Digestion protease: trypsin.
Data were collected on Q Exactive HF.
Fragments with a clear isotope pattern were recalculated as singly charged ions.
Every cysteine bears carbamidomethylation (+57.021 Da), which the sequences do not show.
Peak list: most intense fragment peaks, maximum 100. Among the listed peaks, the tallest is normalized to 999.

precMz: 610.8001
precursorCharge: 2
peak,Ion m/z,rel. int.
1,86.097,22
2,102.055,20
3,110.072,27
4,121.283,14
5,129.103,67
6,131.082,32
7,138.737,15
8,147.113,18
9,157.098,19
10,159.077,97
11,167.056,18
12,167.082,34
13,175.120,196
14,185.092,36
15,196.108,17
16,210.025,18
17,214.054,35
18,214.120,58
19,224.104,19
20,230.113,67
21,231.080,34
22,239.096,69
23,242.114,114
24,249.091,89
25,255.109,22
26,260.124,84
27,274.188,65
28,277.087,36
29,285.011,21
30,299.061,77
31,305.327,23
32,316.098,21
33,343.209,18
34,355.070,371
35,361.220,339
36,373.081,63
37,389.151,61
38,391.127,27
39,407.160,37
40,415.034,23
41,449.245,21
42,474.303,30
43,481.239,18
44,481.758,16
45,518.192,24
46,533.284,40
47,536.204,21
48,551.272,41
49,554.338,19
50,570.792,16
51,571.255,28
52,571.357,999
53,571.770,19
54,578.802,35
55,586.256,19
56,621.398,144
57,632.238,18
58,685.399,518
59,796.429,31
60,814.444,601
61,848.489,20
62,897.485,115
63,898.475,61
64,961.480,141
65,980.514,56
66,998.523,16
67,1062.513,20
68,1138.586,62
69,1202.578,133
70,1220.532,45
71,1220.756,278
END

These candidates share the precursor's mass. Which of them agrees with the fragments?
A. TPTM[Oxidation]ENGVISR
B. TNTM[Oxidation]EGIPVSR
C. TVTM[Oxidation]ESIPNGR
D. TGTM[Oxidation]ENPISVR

Candidate D.

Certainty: secure
Annotated peaks:
175.120: y(1)
274.188: y(2)
361.220: y(3)
474.303: y(4)
571.357: y(5)
685.399: y(6)
814.444: y(7)
961.480: y(8)
481.239: y(8) 2+
159.077: b(2)
260.124: b(3)
407.160: b(4)
536.204: b(5)
343.209: y(3)-H2O
796.429: y(7)-H2O
897.485: y(8)-CH4SO
449.245: y(8)-CH4SO 2+
998.523: y(9)-CH4SO
551.272: y(10)-H2O 2+
242.114: b(3)-H2O
389.151: b(4)-H2O
518.192: b(5)-H2O
632.238: b(6)-H2O
131.082: a(2)
578.802: p-CH4SO 2+
231.080: int(TM[Oxidation]-H2O)
249.091: int(TM[Oxidation])
277.087: int(M[Oxidation]E)
391.127: int(M[Oxidation]EN)
86.097: imm L/I
102.055: imm E